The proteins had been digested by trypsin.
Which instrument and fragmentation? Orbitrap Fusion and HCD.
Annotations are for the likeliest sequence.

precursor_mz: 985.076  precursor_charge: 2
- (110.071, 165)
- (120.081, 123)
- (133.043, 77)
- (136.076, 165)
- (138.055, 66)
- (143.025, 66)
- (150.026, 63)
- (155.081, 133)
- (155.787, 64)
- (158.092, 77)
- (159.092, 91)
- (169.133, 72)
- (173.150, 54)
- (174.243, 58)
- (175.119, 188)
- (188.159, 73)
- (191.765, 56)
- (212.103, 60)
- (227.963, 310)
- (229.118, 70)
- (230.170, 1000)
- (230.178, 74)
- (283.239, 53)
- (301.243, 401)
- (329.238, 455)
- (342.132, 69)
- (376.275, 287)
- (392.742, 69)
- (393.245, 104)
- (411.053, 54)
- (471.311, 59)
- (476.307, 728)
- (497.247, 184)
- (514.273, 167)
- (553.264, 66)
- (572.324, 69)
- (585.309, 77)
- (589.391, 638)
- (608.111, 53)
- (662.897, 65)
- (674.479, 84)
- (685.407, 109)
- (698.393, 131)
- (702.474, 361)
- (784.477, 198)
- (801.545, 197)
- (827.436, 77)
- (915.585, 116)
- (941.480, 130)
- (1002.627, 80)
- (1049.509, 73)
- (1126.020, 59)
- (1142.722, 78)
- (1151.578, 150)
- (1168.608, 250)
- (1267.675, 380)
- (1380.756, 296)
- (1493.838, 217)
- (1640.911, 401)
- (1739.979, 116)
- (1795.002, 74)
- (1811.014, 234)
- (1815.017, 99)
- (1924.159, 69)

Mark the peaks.
  230.170 tag ion
  476.307 b2
  589.391 b3
  329.238 b1
  301.243 a1
  1640.911 y15
  1267.675 y12
  702.474 b4
  1380.756 y13
  1168.608 y11
  1493.838 y14
  801.545 b5
  175.119 y1
  497.247 y5-NH3
  514.273 y5
  1151.578 y11-NH3
  698.393 y7
  941.480 y9
  120.081 Imm-F
  915.585 b6
  674.479 a4
  1142.722 b8
  827.436 y8
  158.092 y1-NH3
  585.309 y6
  212.103 int. PN

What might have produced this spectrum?
(+229.16)-VFLIVNLNEIAPNGAR
Confidence in the match: 0.99
Other possibilities: none

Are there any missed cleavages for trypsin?
Zero missed sites.

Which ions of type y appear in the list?
y1, y5, y6, y7, y8, y9, y11, y12, y13, y14 and y15.